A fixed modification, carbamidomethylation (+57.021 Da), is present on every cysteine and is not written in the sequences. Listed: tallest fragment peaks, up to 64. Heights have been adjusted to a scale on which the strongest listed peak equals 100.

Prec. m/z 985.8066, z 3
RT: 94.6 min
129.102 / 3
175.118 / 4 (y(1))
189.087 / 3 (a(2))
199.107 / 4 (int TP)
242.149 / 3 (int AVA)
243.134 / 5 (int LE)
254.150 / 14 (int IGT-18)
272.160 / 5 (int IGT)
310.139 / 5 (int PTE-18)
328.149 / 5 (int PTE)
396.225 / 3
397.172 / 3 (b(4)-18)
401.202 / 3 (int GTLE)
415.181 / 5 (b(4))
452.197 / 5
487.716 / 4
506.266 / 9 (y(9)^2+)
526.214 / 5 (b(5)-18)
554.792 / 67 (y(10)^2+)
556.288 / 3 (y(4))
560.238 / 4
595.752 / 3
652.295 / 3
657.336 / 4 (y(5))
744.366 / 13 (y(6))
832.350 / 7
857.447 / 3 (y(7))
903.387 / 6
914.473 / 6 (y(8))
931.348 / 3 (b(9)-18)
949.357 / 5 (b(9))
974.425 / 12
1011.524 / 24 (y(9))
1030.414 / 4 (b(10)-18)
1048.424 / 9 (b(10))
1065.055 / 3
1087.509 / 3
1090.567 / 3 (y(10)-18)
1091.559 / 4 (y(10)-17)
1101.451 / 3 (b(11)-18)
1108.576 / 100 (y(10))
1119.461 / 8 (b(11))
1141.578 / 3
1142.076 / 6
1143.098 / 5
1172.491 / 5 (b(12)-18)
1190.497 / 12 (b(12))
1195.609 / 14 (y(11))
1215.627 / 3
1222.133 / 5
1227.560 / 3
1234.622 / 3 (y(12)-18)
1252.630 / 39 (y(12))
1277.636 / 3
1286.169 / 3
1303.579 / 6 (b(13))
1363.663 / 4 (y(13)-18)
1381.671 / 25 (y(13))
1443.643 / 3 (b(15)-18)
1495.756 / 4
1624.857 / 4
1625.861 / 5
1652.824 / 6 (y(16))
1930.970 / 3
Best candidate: DTPTESSCAVAAIGTLEGSPPGISTSFFR
Reliability: secure
Lower-ranked matches: none found
Modifications: only the fixed ones; Calculated monoisotopic mass: 2954.3968 Da; Error: +0.4 ppm; Bond coverage: 17 of 28; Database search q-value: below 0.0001; Measured neutral mass: 2954.398 Da; Order not fixed by the main ion series: D1-T4, E5-A9, G14-L16, S26-F28

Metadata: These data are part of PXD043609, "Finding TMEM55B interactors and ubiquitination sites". The sample was sourced from Homo sapiens. The study asks how the lysosomal protein TMEM55B coordinates cellular responses to oxidative stress. GFP-tagged TMEM55B (wild type or the PPXY-motif mutant P66A) was immunoprecipitated from U2OS cells treated with or without sodium arsenite, and the interactors and ubiquitination sites of TMEM55B were identified by mass spectrometry. The sample: strain: U2OS; material: cells; genotype: overexpression of TMEM55B-GFP; extract: GFP immunoprecipitation, gel bands. enzyme=trypsin. The instrument was Orbitrap Fusion Lumos, and the fragmentation method was HCD.